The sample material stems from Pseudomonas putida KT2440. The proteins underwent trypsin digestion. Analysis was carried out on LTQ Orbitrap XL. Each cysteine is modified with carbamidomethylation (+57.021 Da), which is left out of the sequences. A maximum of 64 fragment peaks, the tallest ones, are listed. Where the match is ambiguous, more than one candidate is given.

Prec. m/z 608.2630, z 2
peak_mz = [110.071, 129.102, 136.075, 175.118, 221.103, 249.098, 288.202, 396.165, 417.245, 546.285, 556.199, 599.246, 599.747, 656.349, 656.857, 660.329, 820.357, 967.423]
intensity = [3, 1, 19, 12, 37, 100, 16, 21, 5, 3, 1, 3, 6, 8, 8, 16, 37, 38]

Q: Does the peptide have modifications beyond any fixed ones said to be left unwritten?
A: Yes, it carries cyclisation to pyroglutamate on the N-terminus.

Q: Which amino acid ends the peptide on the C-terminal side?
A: Arginine, i.e. R.

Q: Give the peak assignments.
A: 110.07 imm(H), 175.12 y1, 221.10 a2, 249.10 b2, 288.20 y2, 396.17 b3, 417.25 y3, 546.29 y4, 556.20 b4, 599.75 precursor-NH3++, 660.33 y5, 820.36 y6, 967.42 y7

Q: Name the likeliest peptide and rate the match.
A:
1) (pyro)-QHFCNEELR	firm

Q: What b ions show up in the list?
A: b2, b3 and b4.

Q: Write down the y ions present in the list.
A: y1, y2, y3, y4, y5, y6 and y7.